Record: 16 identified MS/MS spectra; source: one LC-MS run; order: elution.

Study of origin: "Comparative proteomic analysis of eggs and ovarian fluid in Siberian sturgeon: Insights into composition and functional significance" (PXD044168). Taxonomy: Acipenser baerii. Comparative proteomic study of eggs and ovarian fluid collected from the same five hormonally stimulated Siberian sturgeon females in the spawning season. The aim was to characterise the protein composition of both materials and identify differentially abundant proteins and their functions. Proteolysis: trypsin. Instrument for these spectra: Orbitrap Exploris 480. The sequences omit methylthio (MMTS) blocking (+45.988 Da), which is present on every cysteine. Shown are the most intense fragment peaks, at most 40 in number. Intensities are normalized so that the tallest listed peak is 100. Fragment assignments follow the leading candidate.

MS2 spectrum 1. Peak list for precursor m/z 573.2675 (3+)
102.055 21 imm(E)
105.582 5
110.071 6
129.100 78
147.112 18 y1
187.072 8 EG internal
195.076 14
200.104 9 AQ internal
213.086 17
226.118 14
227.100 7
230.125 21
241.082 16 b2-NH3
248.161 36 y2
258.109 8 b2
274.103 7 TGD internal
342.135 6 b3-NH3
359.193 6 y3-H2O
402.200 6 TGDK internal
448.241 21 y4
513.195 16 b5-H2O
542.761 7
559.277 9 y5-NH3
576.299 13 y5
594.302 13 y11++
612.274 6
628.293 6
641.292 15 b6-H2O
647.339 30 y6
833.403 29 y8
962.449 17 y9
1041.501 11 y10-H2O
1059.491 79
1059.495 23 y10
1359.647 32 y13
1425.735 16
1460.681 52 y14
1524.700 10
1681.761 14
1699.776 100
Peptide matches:
* QETGDKPEGEAQAETK | high
PTMs: none | Elemental formula: C69H112N20O31 | Monoisotopic mass: 1716.7802 Da | Order not shown by the fragments: Q1-E2, G4-D5, G9-E10, A13-E14

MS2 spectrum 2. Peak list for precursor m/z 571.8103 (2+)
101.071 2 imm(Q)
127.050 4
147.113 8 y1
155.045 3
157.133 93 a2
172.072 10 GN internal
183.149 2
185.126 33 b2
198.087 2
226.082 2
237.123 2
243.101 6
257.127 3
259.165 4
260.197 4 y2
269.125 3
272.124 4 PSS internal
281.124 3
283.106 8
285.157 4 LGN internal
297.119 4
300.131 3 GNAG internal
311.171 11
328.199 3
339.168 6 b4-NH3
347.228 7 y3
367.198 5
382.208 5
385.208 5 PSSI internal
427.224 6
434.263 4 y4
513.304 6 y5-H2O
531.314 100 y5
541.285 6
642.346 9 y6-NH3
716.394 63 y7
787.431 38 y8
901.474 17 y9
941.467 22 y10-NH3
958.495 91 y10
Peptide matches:
* ALGNAGQPSSIK | high
PTMs: none | Elemental formula: C48H83N15O17 | Monoisotopic mass: 1141.6091 Da | Order not shown by the fragments: A1-L2, G6-Q7

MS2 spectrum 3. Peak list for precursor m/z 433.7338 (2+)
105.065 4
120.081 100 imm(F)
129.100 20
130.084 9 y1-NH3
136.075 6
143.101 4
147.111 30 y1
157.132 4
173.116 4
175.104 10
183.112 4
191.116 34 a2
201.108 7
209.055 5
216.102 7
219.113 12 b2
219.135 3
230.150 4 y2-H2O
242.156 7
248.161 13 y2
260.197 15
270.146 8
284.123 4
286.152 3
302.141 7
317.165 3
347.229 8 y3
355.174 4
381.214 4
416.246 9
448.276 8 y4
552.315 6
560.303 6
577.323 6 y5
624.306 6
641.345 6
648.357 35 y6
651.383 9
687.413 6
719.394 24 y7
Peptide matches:
* FAAETVTK | high
PTMs: none | Elemental formula: C39H63N9O13 | Monoisotopic mass: 865.4545 Da | Order not shown by the fragments: none

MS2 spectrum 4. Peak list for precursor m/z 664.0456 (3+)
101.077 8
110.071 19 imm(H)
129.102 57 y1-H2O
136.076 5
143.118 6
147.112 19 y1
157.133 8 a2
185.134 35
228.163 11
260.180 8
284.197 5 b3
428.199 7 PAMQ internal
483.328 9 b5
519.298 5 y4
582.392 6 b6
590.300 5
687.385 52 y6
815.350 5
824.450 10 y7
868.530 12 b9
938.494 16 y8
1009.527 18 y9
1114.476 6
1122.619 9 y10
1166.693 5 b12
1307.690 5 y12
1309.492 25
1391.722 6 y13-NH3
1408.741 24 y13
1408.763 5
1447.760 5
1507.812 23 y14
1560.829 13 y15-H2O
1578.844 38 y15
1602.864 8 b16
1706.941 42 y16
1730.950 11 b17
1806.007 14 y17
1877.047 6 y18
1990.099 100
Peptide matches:
* IAVKAVTGQLANHPAMQIK | high
PTMs: none | Elemental formula: C88H152N26O24S | Monoisotopic mass: 1989.1194 Da | Order not shown by the fragments: G8-Q9, P14-A15

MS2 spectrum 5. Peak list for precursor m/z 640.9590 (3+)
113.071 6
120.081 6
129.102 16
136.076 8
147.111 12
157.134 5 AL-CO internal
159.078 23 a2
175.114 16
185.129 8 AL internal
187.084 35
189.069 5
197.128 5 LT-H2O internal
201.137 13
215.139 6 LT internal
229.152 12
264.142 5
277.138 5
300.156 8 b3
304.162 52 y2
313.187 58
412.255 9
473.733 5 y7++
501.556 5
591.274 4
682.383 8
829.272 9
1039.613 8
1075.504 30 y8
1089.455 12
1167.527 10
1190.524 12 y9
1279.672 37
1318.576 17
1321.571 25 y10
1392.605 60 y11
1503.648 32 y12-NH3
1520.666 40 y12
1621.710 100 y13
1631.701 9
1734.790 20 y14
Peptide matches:
* DALTQAMDEELERDER | high
PTMs: none | Elemental formula: C76H125N23O33S | Monoisotopic mass: 1919.8531 Da | Order not shown by the fragments: D1-A2, E10-D14, E15-R16

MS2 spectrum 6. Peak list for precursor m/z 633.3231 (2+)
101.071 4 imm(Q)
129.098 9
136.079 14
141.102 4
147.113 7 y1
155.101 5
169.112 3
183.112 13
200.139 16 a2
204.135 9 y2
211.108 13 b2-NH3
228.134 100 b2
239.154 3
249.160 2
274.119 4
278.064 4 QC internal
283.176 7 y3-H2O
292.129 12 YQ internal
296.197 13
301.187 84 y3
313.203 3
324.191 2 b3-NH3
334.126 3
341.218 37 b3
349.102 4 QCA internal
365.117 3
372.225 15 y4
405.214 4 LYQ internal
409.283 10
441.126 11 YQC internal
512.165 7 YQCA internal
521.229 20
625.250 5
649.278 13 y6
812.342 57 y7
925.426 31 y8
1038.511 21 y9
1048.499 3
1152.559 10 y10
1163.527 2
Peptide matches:
* INLLYQCAPGK | high
PTMs: only the fixed ones | Elemental formula: C56H92N14O15S2 | Monoisotopic mass: 1264.6308 Da | Order not shown by the fragments: Q6-C7

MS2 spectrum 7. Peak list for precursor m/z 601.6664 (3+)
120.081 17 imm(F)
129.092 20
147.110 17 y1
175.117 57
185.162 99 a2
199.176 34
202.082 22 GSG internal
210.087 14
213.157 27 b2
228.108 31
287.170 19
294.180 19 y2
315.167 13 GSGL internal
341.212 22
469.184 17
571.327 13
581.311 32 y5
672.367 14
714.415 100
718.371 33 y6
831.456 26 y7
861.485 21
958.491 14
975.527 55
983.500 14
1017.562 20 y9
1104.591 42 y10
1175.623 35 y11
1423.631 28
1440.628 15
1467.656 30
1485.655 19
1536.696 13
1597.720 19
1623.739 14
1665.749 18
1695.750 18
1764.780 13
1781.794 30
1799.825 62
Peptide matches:
* IVGSGLTASSVLHGMVFK | high
PTMs: none | Elemental formula: C81H135N21O23S | Monoisotopic mass: 1801.9760 Da | Order not shown by the fragments: I1-V2, G3-T7, S10-V11, G14-V16

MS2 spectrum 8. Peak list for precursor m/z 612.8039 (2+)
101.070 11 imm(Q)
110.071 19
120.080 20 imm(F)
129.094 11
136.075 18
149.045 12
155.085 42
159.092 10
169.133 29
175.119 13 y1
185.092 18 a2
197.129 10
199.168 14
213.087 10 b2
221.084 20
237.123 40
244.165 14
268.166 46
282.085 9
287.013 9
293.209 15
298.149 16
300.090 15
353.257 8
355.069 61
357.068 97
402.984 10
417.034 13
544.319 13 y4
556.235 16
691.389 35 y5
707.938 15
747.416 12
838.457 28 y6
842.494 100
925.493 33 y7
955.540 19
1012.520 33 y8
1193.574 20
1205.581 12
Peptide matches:
* DPSSFFQQLR | high
PTMs: none | Elemental formula: C55H81N15O17 | Monoisotopic mass: 1223.5935 Da | Order not shown by the fragments: D1-P2, Q7-L9

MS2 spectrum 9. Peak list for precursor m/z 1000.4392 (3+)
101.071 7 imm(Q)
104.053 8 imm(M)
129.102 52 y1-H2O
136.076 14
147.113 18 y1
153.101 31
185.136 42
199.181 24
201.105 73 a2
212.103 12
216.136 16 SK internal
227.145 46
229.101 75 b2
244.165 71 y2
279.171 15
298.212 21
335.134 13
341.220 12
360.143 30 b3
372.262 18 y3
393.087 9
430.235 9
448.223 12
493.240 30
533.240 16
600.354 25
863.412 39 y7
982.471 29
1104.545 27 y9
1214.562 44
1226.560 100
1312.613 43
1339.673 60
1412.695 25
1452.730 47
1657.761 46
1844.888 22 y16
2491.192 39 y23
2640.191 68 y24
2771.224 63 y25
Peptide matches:
* PMMCGGTSESKPATDEVQQICNEVKPK | fairly high
PTMs: only the fixed ones | Elemental formula: C121H203N33O43S6 | Monoisotopic mass: 2998.3037 Da | Order not shown by the fragments: P1-M2, G5-K11, P12-Q18, Q19-I20, C21-V24

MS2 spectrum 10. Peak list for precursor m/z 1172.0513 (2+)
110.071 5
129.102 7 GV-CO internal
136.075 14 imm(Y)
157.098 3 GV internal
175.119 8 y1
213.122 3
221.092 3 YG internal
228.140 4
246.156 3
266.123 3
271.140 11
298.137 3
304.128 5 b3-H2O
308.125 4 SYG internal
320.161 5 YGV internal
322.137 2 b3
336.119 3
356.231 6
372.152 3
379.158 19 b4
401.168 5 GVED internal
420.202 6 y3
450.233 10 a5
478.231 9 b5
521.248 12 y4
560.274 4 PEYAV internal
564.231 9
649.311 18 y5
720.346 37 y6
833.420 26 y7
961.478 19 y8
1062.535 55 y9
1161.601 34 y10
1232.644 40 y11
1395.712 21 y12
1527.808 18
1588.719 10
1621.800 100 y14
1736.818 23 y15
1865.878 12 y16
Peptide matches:
* ASYGVEDPEYAVTQLAQTNMR | high
PTMs: none | Elemental formula: C100H155N27O36S | Monoisotopic mass: 2342.0849 Da | Order not shown by the fragments: A1-Y3, P8-E9, N19-M20

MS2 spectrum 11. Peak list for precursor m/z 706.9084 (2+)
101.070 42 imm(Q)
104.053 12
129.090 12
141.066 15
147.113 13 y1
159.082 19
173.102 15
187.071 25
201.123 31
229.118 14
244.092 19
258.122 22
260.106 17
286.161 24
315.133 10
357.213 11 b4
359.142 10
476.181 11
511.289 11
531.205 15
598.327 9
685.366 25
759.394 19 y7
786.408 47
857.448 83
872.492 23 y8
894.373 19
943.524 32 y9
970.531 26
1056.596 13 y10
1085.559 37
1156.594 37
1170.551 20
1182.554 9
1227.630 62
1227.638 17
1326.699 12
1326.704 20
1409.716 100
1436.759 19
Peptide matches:
* TALALAIAQELGNK | fairly high
PTMs: none | Elemental formula: C62H109N17O20 | Monoisotopic mass: 1411.8035 Da | Order not shown by the fragments: T1-A4, A8-N13
Probable co-eluting peptide: ADQDTMQVAADIATSSHVQK/3 at m/z 706.00, with 187.071: b2, 315.133: b3, 531.205: b5, 598.327: y5, 685.366: y6, 786.408: y7, 857.448: y8, 970.531: y9, 1085.559: y10, 1156.594: y11, 1227.630: y12, 1326.704: y13

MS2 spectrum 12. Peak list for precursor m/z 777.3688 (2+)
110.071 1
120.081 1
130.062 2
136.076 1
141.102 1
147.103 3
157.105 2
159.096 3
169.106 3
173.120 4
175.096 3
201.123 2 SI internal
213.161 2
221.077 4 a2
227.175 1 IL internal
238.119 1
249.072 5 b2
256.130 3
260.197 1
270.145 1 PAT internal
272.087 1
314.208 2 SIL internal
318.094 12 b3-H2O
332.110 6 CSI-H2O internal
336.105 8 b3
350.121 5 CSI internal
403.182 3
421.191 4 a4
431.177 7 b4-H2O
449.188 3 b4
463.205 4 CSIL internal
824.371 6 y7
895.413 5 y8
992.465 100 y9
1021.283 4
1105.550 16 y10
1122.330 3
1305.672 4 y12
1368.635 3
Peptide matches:
* VCSILPATLSAQCR | fairly high
PTMs: only the fixed ones | Elemental formula: C63H112N18O19S4 | Monoisotopic mass: 1552.7234 Da | Order not shown by the fragments: V1-C2, T8-R14

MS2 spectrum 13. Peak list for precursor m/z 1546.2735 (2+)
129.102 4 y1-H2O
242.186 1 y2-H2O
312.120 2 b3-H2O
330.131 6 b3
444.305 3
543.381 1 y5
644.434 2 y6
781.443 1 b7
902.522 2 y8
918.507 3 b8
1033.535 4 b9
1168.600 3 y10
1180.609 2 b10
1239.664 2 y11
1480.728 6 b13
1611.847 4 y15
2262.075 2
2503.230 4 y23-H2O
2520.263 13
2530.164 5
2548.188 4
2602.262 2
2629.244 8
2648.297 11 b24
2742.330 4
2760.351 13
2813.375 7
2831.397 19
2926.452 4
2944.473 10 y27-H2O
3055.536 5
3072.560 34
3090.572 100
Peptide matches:
* EEALKPLHDFANDAISTAHEEETVLALK | fairly high
PTMs: none | Elemental formula: C136H215N35O47 | Monoisotopic mass: 3090.5510 Da | Order not shown by the fragments: E1-A3, L4-L7, A11-D13, A14-T17, H19-E20, L25-K28

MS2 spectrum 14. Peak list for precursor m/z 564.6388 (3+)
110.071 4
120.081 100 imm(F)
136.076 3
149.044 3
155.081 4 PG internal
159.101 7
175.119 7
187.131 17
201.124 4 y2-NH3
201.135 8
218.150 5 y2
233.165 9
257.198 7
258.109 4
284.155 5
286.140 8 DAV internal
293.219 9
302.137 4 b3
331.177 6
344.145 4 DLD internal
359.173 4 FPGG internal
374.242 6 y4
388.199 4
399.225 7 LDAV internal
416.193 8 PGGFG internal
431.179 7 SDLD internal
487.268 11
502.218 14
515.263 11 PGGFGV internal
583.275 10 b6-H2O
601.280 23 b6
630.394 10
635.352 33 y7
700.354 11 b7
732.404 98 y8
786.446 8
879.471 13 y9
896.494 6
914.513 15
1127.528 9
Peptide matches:
* VSDLDAVIFPGGFGVAK | high
PTMs: none | Elemental formula: C79H122N18O23 | Monoisotopic mass: 1690.8930 Da | Order not shown by the fragments: V1-D3, L4-A6, G11-F13, G14-V15, A16-K17

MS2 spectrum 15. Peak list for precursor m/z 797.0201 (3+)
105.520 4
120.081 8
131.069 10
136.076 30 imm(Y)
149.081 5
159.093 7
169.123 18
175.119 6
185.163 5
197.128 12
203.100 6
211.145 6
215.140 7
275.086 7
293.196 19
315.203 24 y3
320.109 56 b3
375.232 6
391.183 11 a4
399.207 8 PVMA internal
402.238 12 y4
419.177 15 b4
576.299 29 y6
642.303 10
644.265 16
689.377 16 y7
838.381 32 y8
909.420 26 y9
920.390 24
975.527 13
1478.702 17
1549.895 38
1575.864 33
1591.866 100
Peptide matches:
* CGLVPVMAENYDAAACLSSSPAK | fairly high
PTMs: only the fixed ones | Elemental formula: C99H161N25O33S5 | Monoisotopic mass: 2388.0292 Da | Order not shown by the fragments: C1-L3, P5-A14, P21-K23

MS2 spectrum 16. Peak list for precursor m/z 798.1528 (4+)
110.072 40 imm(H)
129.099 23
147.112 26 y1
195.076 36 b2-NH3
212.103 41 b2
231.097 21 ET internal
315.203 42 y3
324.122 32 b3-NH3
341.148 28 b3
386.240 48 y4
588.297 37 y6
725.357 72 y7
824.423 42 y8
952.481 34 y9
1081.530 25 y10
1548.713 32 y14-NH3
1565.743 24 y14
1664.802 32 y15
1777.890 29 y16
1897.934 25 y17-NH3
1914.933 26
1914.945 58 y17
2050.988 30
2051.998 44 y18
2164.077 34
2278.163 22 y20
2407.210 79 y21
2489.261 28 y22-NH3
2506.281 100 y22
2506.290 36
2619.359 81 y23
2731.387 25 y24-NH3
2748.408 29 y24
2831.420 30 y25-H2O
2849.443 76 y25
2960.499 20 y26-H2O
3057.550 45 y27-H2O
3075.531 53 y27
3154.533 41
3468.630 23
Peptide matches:
* NPETEIVEILHHLVQNNQEQVHSDAPAK | high
PTMs: none | Elemental formula: C137H217N41O47 | Monoisotopic mass: 3188.5851 Da | Order not shown by the fragments: Q15-Q18, S23-D24, P26-A27